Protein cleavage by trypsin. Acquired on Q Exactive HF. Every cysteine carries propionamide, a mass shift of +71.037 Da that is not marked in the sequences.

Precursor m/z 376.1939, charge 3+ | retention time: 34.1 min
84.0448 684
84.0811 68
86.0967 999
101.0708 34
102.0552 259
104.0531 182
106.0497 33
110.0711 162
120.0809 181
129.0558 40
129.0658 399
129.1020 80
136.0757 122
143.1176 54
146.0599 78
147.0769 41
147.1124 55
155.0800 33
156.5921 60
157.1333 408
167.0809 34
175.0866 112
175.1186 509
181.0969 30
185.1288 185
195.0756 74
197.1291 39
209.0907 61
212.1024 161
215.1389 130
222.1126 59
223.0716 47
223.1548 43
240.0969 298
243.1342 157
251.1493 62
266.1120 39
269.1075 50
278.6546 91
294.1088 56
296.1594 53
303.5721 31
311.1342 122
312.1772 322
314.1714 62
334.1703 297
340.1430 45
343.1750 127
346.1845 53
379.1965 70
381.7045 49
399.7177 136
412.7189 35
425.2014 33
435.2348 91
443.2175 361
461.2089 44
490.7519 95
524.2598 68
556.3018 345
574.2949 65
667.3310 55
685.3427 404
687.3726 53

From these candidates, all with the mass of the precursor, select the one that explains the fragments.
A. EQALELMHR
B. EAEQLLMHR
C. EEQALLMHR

Chosen: A (EQALELMHR).

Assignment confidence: 0.99
Explained peaks: y1 (175.1186), y2 (312.1772), y2++ (156.5921), y3 (443.2175), y3++ (222.1126), y4 (556.3018), y4++ (278.6546), y5 (685.3427), y5++ (343.1750), y6++ (399.7177), y7++ (435.2348), y5-H2O++ (334.1703), y8-NH3++ (490.7519), b2-H2O (240.0969), b3-H2O (311.1342), b4-NH3 (425.2014), b6-NH3 (667.3310), a1 (102.0552), int(AL-CO) (157.1333), int(AL) (185.1288), int(LE-CO) (215.1389), int(LE) (243.1342), int(MH) (269.1075), int(ALE-H2O) (296.1594), int(ALE) (314.1714), immonium E-H2O (84.0448), immonium L/I (86.0967), immonium Q (101.0708), immonium M (104.0531), immonium H (110.0711)